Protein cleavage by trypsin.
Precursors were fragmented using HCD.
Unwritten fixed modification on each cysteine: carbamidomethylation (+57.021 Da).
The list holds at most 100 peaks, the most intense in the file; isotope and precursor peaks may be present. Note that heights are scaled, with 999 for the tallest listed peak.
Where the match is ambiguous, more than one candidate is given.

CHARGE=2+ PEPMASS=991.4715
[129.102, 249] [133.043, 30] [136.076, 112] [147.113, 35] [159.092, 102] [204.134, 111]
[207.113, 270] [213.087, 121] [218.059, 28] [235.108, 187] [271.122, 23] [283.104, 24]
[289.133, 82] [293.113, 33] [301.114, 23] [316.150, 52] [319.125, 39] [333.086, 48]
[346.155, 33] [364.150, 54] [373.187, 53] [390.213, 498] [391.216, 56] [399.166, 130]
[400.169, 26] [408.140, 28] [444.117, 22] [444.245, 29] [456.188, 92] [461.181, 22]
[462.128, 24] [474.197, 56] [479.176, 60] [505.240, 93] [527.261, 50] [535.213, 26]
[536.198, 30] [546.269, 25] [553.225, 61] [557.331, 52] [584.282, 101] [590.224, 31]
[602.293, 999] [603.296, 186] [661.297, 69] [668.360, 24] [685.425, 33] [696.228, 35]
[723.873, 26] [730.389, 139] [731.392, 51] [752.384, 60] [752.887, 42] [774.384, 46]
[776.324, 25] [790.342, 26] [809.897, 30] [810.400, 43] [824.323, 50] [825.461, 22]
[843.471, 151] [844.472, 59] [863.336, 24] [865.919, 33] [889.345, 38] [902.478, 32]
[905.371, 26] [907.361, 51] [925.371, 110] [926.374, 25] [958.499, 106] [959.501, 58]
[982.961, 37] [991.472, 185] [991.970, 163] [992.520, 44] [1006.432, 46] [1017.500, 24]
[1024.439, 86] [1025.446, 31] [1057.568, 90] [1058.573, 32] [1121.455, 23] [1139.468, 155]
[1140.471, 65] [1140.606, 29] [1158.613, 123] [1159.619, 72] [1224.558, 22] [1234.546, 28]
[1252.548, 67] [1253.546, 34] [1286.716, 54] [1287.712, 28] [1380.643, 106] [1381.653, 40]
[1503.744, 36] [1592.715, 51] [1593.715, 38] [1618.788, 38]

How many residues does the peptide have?
The peptide has 17 residues.

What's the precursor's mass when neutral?
The neutral mass is 1980.928 Da, from (m/z − 1.00728) × 2.

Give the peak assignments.
y1-H2O (129.102) | Imm-C(cam) (133.043) | Imm-Y (136.076) | y1 (147.113) | Imm-W (159.092) | y2 (204.134) | a2 (207.113) | PD internal (213.087) | GC internal (218.059) | b2 (235.108) | CK internal (289.133) | YE internal (293.113) | TVD internal (316.150) | DGC internal (333.086) | GCK internal (346.155) | b3 (364.150) | y3-NH3 (373.187) | y3 (390.213) | y3 iso1 (391.216) | PDW internal (399.166) | PDW internal iso1 (400.169) | YED internal (408.140) | KTVD internal (444.245) | PDWG internal (456.188) | DGCK internal (461.181) | EDGC internal (462.128) | b4 (479.176) | y4 (505.240) | KPDW internal (527.261) | b5 (536.198) | y5-H2O (584.282) | y5 (602.293) | y5 iso1 (603.296) | b6 (696.228) | y12^2+ (723.873) | y6 (730.389) | y6 iso1 (731.392) | y13^2+ (752.384) | y13^2+ iso1 (752.887) | y14^2+ (809.897) | y14^2+ iso1 (810.400) | b7 (824.323) | y7-H2O (825.461) | y7 (843.471) | y7 iso1 (844.472) | b8-H2O (907.361) | b8 (925.371) | b8 iso1 (926.374) | y8 (958.499) | y8 iso1 (959.501) | precursor-NH3^2+ (982.961) | precursor^2+ (991.472) | precursor^2+ iso1 (991.970) | b9-H2O (1006.432) | b9 (1024.439) | b9 iso1 (1025.446) | y9 (1057.568) | y9 iso1 (1058.573) | b10-H2O (1121.455) | b10 (1139.468) | b10 iso1 (1140.471) | y10-H2O (1140.606) | y10 (1158.613) | y10 iso1 (1159.619) | a11 (1224.558) | b11-H2O (1234.546) | b11 (1252.548) | b11 iso1 (1253.546) | y11 (1286.716) | y11 iso1 (1287.712) | b12 (1380.643) | b12 iso1 (1381.653) | b14 (1592.715) | b14 iso1 (1593.715) | y14 (1618.788)

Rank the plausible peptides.
AYEDGCKTVDLKPDWGK [0.99]

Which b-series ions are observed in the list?
b2, b3, b4, b5, b6, b7, b8, b9, b10, b11, b12 and b14.

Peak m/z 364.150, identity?
It is b3 at m/z 364.150: the first 3 residues (AYE), charge 1+.

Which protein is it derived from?
Stress-induced-phosphoprotein 1 (STIP1, P31948), residues 57 to 73.

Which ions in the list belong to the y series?
y1, y2, y3, y4, y5, y6, y7, y8, y9, y10, y11, y12, y13 and y14.